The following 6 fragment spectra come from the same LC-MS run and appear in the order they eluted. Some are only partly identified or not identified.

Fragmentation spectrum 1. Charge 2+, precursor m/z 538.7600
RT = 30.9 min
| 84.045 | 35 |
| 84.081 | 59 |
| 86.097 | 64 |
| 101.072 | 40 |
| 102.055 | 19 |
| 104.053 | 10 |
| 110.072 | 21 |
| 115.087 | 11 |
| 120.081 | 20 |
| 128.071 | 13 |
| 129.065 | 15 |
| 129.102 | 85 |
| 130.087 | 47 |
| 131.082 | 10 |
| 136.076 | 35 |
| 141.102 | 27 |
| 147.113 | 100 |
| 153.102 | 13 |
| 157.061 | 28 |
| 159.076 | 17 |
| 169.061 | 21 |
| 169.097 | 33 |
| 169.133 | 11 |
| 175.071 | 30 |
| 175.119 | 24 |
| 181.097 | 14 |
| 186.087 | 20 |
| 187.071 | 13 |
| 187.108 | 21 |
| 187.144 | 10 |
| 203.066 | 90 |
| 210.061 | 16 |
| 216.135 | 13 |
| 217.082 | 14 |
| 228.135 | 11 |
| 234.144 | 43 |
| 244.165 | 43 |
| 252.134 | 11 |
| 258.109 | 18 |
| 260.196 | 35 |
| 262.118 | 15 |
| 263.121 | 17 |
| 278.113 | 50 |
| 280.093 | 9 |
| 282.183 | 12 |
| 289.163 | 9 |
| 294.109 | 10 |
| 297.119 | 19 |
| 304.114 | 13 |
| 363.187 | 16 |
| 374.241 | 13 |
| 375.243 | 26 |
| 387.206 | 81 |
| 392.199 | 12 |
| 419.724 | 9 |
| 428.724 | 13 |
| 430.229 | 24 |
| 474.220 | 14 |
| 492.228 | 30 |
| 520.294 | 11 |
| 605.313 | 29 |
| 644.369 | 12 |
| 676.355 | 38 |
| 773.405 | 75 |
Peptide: SDTPAIEESK
Confidence: almost certain
From protein: Cleft lip and palate transmembrane protein 1 homolog (C36B7.6, Q966P8)
Marked peaks:
84.045: immonium E-H2O
84.081: immonium K-NH3
86.097: immonium L/I
102.055: immonium E
129.102: y1-H2O
130.087: y1-NH3
141.102: internal PA-CO
147.113: y1
169.097: internal PA
175.071: a2
203.066: b2
216.135: y2-H2O
217.082: internal DT
234.144: y2
282.183: internal PAI
304.114: b3
363.187: y3
387.206: y7++
428.724: y8-H2O++
474.220: y4-H2O
492.228: y4
605.313: y5
676.355: y6
773.405: y7

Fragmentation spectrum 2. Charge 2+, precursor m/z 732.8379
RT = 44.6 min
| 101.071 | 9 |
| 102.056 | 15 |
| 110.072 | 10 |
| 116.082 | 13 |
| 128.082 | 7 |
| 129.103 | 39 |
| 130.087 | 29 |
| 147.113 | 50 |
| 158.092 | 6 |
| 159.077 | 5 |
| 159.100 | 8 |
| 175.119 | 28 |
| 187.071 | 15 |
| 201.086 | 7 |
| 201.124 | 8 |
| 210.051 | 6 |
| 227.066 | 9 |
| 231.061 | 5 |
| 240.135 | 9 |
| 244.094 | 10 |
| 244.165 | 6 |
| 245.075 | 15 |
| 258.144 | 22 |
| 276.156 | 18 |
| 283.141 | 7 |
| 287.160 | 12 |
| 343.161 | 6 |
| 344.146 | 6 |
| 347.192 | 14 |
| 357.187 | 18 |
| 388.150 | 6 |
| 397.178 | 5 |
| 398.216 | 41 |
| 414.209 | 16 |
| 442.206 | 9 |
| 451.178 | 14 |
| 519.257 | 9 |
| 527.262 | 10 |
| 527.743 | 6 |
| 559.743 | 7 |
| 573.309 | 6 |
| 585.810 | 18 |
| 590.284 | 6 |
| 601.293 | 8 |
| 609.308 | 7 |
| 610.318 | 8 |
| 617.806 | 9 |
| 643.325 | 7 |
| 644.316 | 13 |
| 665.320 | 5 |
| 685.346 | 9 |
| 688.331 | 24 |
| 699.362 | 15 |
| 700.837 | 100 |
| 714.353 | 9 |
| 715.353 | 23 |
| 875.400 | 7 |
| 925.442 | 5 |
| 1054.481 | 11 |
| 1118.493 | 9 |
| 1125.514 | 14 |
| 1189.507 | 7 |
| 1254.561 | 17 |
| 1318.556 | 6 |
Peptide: DDIERM[Oxidation]VNEAEK
Confidence: almost certain
From protein: Heat shock protein hsp-1 (hsp-1, P09446)
Marked peaks:
102.056: immonium E
129.103: y1-H2O
130.087: y1-NH3
147.113: y1
231.061: b2
258.144: y2-H2O
276.156: y2
343.161: internal VNE
344.146: b3
347.192: y3
559.743: b9++
585.810: y10-CH4SO++
590.284: y5
617.806: y10++
700.837: precursor-CH4SO++
875.400: b7
925.442: b8-CH4SO
1054.481: b9-CH4SO
1118.493: b9
1125.514: b10-CH4SO
1189.507: b10
1254.561: b11-CH4SO
1318.556: b11

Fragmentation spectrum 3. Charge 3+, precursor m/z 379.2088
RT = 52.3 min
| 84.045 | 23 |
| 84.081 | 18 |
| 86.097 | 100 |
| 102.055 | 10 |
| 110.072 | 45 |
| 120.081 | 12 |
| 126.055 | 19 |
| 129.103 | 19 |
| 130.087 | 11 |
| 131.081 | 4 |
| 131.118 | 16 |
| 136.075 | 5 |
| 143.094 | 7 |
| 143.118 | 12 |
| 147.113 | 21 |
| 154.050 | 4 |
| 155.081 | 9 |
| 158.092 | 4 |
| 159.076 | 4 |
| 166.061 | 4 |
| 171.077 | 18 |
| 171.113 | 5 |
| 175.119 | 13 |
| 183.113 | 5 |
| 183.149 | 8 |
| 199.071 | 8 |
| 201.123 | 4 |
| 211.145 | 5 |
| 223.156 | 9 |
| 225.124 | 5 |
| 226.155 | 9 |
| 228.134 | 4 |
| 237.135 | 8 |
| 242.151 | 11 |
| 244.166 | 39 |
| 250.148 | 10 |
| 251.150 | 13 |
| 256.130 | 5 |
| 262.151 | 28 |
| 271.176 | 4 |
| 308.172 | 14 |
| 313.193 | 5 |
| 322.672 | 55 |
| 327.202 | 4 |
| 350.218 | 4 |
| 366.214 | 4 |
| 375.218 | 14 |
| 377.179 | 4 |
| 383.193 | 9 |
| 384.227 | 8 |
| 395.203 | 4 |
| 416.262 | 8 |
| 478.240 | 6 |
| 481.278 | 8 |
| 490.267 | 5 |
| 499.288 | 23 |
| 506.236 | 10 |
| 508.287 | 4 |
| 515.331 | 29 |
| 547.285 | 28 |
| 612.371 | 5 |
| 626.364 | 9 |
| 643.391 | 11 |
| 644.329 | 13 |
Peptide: ESAVHLPGTPK
Confidence: almost certain
From protein: rRNA biogenesis protein RRP5 (let-716, Q18038)
Marked peaks:
84.045: immonium E-H2O
84.081: immonium K-NH3
86.097: immonium L/I
102.055: a1
110.072: immonium H
129.103: y1-H2O
130.087: y1-NH3
147.113: y1
199.071: b2-H2O
226.155: y2-H2O
244.166: y2
250.148: y5++
256.130: internal PGT
308.172: internal AVH
327.202: y3-H2O
350.218: internal VHL
366.214: y7-H2O++
375.218: y7++
384.227: y4-H2O
395.203: internal SAVH
481.278: y5-H2O
499.288: y5
506.236: b5-H2O
612.371: y6

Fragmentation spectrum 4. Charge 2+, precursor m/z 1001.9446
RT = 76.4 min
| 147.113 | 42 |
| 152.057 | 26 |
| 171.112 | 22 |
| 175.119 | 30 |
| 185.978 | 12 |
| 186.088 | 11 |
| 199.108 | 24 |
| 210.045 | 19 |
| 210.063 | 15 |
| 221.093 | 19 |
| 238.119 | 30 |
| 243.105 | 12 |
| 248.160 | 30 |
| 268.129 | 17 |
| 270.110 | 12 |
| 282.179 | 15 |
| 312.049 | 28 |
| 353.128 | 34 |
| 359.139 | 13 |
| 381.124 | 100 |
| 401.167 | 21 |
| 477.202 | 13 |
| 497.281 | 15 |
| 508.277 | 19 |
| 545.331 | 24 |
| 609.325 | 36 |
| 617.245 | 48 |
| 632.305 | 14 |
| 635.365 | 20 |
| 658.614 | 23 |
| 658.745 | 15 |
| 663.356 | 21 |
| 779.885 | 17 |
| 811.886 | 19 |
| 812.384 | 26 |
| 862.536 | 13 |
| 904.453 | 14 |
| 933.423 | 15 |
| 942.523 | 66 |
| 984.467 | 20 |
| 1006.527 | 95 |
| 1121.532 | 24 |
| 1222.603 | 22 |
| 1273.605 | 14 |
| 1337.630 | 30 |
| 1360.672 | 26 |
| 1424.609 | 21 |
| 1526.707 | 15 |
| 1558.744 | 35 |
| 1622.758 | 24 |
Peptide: YGC[Carbamidomethyl]PTSDTDPNSVTM[Oxidation]ITK
Confidence: almost certain
From protein: HTH cro/C1-type domain-containing protein (mbf-1, Q9XTV4)
Marked peaks:
147.113: y1
221.093: b2
248.160: y2
353.128: a3
359.139: internal C[Carbamidomethyl]PT
381.124: b3
401.167: internal PTSD
508.277: y4
545.331: y5-CH4SO
609.325: y5
617.245: internal PTSDTD
779.885: y15-CH4SO++
811.886: y15++
812.384: y15++ 13C
942.523: y9-CH4SO
1006.527: y9
1222.603: y11
1337.630: y12
1622.758: y15

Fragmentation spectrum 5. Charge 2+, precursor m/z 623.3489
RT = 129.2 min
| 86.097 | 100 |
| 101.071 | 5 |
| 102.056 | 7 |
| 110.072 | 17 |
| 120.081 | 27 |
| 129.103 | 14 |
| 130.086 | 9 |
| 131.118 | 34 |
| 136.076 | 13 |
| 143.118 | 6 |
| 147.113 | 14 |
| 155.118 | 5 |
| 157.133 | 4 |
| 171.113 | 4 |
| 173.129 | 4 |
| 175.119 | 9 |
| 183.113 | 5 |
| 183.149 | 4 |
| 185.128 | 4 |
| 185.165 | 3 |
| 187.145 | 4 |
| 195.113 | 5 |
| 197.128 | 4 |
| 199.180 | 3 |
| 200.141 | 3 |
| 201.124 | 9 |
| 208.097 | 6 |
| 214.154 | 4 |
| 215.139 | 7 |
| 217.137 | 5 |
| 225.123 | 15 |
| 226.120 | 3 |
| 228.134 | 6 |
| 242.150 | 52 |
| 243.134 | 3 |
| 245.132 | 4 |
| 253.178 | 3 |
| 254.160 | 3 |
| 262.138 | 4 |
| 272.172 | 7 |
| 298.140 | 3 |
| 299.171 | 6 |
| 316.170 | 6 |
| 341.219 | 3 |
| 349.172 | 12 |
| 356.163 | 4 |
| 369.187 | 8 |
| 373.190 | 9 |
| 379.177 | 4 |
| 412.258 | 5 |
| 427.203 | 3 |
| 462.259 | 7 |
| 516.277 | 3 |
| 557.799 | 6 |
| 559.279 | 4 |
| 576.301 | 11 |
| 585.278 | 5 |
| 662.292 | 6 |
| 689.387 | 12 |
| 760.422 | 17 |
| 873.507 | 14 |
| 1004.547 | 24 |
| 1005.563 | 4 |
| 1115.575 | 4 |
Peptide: LQMLALNLSDK
Confidence: almost certain
From protein: Eukaryotic translation initiation factor 3 subunit C (eif-3.C, O02328)
Marked peaks:
86.097: immonium L/I
101.071: immonium Q
129.103: y1-H2O
130.086: y1-NH3
147.113: y1
157.133: internal LA-CO
173.129: internal LS-CO
183.113: internal LS-H2O
185.128: internal LA
200.141: internal LN-CO
201.124: internal LS
214.154: a2
217.137: internal ML-CO
225.123: b2-NH3
228.134: internal LN
242.150: b2
245.132: internal ML
262.138: y2
299.171: internal ALN
316.170: internal MLA
341.219: internal LNL
349.172: y3
356.163: b3-NH3
373.190: b3
412.258: internal LALN
462.259: y4
557.799: y10-H2O++
559.279: y5-NH3
576.301: y5
689.387: y6
760.422: y7
873.507: y8
1004.547: y9
1115.575: y10-NH3

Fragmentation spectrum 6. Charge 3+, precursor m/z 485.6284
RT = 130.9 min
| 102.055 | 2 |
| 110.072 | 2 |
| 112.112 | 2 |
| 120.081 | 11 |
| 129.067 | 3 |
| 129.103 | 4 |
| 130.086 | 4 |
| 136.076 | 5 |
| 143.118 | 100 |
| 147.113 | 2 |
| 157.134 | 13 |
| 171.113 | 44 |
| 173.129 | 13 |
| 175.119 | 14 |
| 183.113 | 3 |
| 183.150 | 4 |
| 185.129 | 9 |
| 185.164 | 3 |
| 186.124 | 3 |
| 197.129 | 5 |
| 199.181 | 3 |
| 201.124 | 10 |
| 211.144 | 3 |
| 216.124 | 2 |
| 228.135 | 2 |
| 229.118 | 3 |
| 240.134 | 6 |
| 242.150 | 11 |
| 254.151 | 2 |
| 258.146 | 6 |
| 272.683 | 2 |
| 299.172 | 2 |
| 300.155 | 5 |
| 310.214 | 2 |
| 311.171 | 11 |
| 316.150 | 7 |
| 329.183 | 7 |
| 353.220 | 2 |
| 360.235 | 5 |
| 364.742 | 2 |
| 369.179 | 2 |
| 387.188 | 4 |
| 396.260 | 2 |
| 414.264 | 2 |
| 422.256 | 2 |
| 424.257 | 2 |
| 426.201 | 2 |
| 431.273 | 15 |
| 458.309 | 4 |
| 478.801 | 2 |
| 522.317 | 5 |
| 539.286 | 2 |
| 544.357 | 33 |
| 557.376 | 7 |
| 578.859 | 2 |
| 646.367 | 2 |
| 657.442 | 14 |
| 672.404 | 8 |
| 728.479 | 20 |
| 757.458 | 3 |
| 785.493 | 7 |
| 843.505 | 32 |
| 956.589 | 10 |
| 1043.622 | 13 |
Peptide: KQELLADIQRLK
Confidence: more likely than not
Could also be: KQELLDAIQRLK, less likely
Two adjacent residues could be the other way round.
Marked peaks for the first candidate:
102.055: immonium E
120.081: b2-H2O++
129.103: y1-H2O
130.086: y1-NH3
147.113: y1
240.134: b2-NH3
272.683: y4++
300.155: internal LAD
369.179: b3-NH3
422.256: y7++
478.801: y8++
544.357: y4
646.367: b11-NH3++
657.442: y5
843.505: y7
956.589: y8

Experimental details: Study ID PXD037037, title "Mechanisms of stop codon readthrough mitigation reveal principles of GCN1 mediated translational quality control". Organisms in this study: Caenorhabditis elegans and Homo sapiens. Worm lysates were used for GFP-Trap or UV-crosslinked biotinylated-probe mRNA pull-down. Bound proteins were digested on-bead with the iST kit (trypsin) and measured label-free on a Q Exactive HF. The protease used was trypsin. MS/MS on Q Exactive HF, fragmentation by HCD.